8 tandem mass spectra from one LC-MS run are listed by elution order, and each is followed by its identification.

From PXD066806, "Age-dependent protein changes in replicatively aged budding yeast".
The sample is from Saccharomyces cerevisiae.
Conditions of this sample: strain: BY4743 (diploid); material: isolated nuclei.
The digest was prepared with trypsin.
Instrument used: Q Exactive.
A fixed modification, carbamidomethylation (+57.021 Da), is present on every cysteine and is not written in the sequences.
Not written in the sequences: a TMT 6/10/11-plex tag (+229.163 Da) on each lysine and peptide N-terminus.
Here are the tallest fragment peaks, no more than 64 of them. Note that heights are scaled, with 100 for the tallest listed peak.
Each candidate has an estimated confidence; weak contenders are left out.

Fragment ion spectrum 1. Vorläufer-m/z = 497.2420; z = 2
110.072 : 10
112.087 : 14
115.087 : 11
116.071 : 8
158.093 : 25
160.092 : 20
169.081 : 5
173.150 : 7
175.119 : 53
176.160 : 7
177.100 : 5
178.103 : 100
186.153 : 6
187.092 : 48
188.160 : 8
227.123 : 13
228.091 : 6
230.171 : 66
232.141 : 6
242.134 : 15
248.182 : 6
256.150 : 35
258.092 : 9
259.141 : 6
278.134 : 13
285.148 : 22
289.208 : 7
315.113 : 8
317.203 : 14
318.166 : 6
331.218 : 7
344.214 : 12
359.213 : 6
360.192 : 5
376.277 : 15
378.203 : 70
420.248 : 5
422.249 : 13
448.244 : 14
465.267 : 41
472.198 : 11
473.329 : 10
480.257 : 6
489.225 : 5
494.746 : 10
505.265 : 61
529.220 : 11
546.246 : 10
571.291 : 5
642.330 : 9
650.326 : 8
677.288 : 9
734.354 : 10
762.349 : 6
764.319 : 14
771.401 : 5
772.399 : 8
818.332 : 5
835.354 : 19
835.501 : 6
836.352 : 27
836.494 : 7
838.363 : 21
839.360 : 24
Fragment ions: 175.12 y1 | 232.14 y2 | 489.23 y4 | 546.25 y5 | 677.29 y6 | 317.20 b1 | 448.24 b2 | 505.27 b3 | 762.35 b5 | 158.09 y1-NH3 | 472.20 y4-NH3 | 529.22 y5-NH3 | 289.21 a1 | 420.25 a2 | 734.35 a5 | 315.11 int GPC | 112.09 R-NH3 immonium | 230.17 cleaved tag
Candidate: SMGPCGR (95%)
Molecular formula: C36[13C]4H69N12[15N]O12S2 | Calculated mass: 992.4735 Da | Cleavages seen: 5 of 6 | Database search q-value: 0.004 | Organism: Saccharomyces cerevisiae

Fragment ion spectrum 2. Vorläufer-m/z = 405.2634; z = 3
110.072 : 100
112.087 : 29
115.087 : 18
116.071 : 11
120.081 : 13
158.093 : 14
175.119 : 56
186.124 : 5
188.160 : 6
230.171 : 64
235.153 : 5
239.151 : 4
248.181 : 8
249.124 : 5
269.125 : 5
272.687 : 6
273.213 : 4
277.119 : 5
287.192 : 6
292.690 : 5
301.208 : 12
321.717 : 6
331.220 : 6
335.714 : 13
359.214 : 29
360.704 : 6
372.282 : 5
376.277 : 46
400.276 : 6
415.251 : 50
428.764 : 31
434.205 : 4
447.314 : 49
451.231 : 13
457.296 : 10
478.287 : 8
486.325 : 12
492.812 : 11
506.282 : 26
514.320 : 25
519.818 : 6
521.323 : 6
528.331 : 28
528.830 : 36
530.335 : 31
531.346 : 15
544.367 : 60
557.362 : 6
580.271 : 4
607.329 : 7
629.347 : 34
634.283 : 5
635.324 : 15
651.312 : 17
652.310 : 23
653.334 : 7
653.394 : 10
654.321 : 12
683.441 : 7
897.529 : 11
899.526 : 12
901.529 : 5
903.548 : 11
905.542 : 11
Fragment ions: 376.28 y1 | 447.31 y2 | 544.37 y3 | 272.69 y3++ | 400.28 y5++ | 457.30 y6++ | 301.21 b1 | 415.25 b2 | 514.32 b3 | 335.71 b4++ | 683.44 y4-NH3 | 653.39 b4-NH3 | 273.21 a1 | 486.33 a3 | 112.09 R-NH3 immonium | 230.17 cleaved tag
Candidate: ANVRPAK (99%)
Molecular formula: C48[13C]8H98N14[15N]2O13 | Calculated mass: 1212.7708 Da | Cleavages seen: 6 of 6 | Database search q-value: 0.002 | Organism: Saccharomyces cerevisiae

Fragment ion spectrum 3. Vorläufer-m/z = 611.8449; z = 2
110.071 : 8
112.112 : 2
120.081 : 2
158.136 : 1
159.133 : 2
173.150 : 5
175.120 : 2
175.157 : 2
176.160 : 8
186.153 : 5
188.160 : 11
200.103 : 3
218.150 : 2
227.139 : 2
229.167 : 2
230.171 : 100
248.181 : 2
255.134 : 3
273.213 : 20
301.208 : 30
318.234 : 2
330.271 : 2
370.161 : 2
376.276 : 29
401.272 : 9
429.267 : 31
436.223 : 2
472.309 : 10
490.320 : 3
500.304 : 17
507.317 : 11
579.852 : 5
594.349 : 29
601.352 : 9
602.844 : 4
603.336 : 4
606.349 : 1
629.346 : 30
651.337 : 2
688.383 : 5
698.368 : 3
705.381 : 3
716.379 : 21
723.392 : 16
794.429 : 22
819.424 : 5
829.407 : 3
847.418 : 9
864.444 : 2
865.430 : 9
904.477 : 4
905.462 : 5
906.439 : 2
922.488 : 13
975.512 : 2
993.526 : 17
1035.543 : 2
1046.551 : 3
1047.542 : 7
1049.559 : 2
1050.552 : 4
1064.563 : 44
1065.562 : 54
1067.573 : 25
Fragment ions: 376.28 y1 | 507.32 y2 | 594.35 y3 | 723.39 y4 | 794.43 y5 | 922.49 y6 | 301.21 b1 | 429.27 b2 | 500.30 b3 | 629.35 b4 | 716.38 b5 | 847.42 b6 | 705.38 y4-H2O | 904.48 y6-H2O | 905.46 y6-NH3 | 698.37 b5-H2O | 829.41 b6-H2O | 273.21 a1 | 401.27 a2 | 472.31 a3 | 601.35 a4 | 688.38 a5 | 819.42 a6 | 602.84 parent-H2O++ | 603.34 parent-NH3++ | 200.10 int QA | 230.17 cleaved tag
Candidate: AQAESMK (99%)
Molecular formula: C46[13C]8H93N11[15N]2O16S | Calculated mass: 1221.6793 Da | Cleavages seen: 6 of 6 | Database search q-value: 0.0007 | Organism: Saccharomyces cerevisiae

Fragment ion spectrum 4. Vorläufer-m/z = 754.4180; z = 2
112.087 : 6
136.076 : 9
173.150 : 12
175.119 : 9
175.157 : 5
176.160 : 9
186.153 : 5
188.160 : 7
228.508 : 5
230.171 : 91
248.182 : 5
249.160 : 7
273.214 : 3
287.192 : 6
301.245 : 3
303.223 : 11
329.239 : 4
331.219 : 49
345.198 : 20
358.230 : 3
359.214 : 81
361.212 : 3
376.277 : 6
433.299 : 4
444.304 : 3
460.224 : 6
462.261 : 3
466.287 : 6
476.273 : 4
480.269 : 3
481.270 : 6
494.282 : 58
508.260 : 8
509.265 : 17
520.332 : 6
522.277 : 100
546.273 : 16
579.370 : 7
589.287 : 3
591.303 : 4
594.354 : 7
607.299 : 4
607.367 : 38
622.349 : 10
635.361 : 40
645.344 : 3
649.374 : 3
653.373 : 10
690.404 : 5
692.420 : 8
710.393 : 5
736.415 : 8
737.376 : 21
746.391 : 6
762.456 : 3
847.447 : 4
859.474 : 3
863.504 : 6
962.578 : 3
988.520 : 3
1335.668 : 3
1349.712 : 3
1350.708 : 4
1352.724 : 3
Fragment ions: 376.28 y1 | 433.30 y2 | 520.33 y3 | 649.37 y4 | 762.46 y5 | 863.50 y6 | 962.58 y7 | 546.27 b3 | 645.34 b4 | 746.39 b5 | 859.47 b6 | 988.52 b7 | 230.17 cleaved tag
Candidate: SNDVTLESGK (90%)
Molecular formula: C58[13C]8H112N14[15N]2O23 | Calculated mass: 1506.8295 Da | Cleavages seen: 7 of 9 | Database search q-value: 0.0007 | Organism: Saccharomyces cerevisiae

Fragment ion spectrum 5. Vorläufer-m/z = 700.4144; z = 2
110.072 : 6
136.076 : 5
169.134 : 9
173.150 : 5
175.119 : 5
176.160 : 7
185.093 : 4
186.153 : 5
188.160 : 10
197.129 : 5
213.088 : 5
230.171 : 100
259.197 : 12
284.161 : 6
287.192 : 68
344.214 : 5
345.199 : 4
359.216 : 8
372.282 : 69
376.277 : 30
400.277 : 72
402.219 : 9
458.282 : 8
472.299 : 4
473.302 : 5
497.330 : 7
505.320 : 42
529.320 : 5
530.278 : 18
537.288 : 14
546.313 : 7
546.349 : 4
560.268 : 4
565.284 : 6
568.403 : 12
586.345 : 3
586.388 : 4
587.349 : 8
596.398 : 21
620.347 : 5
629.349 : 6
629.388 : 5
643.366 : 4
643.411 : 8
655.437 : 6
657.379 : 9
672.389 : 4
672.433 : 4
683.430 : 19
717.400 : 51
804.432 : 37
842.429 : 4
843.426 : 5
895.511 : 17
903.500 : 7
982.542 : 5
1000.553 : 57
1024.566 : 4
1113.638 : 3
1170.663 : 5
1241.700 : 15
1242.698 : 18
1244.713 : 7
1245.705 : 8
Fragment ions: 376.28 y1 | 505.32 y2 | 620.35 y3 | 717.40 y4 | 804.43 y5 | 903.50 y6 | 1000.55 y7 | 1113.64 y8 | 287.19 b1 | 400.28 b2 | 497.33 b3 | 596.40 b4 | 683.43 b5 | 895.51 b7 | 982.54 y7-H2O | 259.20 a1 | 372.28 a2 | 568.40 a4 | 655.44 a5 | 169.13 int PV-CO | 185.09 int SP | 197.13 int PV | 213.09 int PD | 284.16 int PVS | 230.17 cleaved tag
Candidate: GLPVSPDEK (99%)
Molecular formula: C57[13C]8H108N12[15N]2O19 | Calculated mass: 1398.8124 Da | Cleavages seen: 8 of 8 | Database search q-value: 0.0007 | Organism: Saccharomyces cerevisiae

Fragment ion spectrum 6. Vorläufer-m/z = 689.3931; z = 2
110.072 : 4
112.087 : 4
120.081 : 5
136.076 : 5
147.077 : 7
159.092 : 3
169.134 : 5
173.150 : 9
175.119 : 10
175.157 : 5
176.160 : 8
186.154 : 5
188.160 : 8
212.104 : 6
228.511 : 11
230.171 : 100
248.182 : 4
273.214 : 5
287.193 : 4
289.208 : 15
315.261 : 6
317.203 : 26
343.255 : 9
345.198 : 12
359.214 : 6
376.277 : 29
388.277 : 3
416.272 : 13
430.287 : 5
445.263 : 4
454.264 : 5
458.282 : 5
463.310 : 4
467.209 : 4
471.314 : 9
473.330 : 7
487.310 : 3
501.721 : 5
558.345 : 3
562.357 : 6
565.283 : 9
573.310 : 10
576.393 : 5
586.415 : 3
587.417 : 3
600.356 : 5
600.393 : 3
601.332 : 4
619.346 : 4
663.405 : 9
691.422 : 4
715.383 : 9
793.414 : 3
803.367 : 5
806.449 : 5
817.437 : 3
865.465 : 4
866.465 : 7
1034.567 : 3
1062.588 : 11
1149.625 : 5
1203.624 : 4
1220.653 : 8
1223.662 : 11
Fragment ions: 376.28 y1 | 562.36 y2 | 663.41 y3 | 865.47 y5 | 317.20 b1 | 600.36 b4 | 715.38 b5 | 289.21 a1 | 159.09 W immonium | 230.17 cleaved tag
Candidate: SPVSDTWK (98%)
Molecular formula: C57[13C]8H102N12[15N]2O18 | Calculated mass: 1376.7706 Da | Cleavages seen: 6 of 7 | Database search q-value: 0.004 | Organism: Saccharomyces cerevisiae

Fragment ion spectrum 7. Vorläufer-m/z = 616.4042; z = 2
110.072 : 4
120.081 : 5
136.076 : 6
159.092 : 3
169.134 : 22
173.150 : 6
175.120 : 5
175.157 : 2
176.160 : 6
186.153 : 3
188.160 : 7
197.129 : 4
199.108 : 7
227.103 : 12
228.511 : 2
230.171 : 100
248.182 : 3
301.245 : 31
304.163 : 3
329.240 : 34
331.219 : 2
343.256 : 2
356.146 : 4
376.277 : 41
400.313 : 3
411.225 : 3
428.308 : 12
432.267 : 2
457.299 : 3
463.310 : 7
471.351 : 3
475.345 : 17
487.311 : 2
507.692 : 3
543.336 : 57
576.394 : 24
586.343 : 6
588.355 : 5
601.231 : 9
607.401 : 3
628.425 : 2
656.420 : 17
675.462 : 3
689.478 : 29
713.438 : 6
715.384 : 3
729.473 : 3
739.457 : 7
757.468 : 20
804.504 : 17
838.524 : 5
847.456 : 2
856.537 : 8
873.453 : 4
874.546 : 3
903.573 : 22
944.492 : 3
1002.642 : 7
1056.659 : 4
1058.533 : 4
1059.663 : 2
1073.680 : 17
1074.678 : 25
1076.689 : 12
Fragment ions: 376.28 y1 | 475.35 y2 | 576.39 y3 | 689.48 y4 | 804.50 y5 | 903.57 y6 | 329.24 b1 | 428.31 b2 | 543.34 b3 | 656.42 b4 | 757.47 b5 | 856.54 b6 | 739.46 b5-H2O | 838.52 b6-H2O | 301.25 a1 | 400.31 a2 | 628.43 a4 | 729.47 a5 | 607.40 parent-H2O++ | 230.17 cleaved tag
Candidate: VVDLTVK (99%)
Molecular formula: C51[13C]8H104N10[15N]2O15 | Calculated mass: 1230.7953 Da | Cleavages seen: 6 of 6 | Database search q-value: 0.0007

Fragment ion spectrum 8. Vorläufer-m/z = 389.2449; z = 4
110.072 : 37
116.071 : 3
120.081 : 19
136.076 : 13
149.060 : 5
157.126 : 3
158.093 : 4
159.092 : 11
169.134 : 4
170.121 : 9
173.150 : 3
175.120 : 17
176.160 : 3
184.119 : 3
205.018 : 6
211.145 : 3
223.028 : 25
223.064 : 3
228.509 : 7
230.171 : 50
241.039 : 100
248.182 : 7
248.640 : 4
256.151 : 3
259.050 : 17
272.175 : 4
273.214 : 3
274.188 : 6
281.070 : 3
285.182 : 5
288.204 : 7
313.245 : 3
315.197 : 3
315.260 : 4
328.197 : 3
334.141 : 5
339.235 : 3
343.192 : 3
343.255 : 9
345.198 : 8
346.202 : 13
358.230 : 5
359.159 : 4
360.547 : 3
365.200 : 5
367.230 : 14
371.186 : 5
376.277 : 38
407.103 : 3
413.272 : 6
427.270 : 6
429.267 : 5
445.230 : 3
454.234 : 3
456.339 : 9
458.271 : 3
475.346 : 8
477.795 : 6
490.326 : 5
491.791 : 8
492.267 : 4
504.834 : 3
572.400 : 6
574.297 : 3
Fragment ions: 376.28 y1 | 475.35 y2 | 572.40 y3 | 367.23 b1 | 184.12 b1++ | 248.64 b2++ | 427.27 b3++ | 285.18 b3+++ | 491.79 b4++ | 328.20 b4+++ | 360.55 b5+++ | 339.24 a1 | 110.07 H immonium | 230.17 cleaved tag
Candidate: HEKEPVK (98%)
Molecular formula: C62[13C]12H123N14[15N]3O18 | Calculated mass: 1552.9546 Da | Cleavages seen: 6 of 6 | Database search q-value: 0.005 | Organism: Saccharomyces cerevisiae